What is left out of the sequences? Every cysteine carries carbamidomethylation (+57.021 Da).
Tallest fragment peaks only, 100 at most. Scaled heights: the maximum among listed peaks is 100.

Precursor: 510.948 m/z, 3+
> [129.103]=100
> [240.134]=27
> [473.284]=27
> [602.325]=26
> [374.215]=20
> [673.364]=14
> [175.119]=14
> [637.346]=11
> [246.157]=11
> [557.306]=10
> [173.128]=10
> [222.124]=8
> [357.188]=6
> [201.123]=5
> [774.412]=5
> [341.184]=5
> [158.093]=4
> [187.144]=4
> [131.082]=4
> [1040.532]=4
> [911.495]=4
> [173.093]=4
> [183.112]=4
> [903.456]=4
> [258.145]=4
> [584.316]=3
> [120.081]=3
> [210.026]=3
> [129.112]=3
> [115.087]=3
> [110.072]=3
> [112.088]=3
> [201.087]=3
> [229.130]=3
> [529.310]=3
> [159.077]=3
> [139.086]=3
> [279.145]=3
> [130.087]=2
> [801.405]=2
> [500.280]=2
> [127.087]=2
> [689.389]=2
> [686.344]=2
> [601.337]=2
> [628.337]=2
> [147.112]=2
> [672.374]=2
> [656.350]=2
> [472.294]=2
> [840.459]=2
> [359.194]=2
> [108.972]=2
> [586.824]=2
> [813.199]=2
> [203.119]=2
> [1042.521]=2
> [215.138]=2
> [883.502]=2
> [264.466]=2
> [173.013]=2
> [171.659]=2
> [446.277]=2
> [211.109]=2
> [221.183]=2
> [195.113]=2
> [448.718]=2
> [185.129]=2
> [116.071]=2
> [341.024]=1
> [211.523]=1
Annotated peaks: 175.119: y1 +R, 246.157: y2 +A, 374.215: y3 +Q, 473.284: y4 +V, 602.325: y5 +E, 673.364: y6 +A, 774.412: y7 +T, 903.456: y8 +E, 586.824: y10^2+ +LR, 637.346: y11^2+ +T, 258.145: b2 +EK, 359.194: b3 +T, 158.093: y1-NH3, 229.130: y2-NH3, 357.188: y3-NH3, 584.316: y5-H2O, 1042.521: y9-NH3, 628.337: y11-H2O^2+, 240.134: b2-H2O, 341.184: b3-H2O, 840.459: b7-H2O, 911.495: b8-H2O, 1040.532: b9-H2O, 173.093: internal-TA, 187.144: internal-TL-CO, 201.087: internal-AE, 215.138: internal-TL, 500.280: internal-TLRE, 112.088: imm R-NH3, 129.112: imm R
Best match: EKTLRETAEVQAR
Match confidence: very high
PTMs: none; Formula: C63H111N21O23; Calculated mass: 1529.8162 Da; Share of listed intensity explained: 51%; Observed mass: 1529.822 Da; Order not shown by the fragments: E1-K2, L4-R5

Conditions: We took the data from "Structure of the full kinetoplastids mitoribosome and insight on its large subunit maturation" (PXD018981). The study's record names Leishmania tarentolae and Trypanosoma cruzi cruzi. Protease: trypsin. Instrument = Q Exactive; fragmentation = HCD.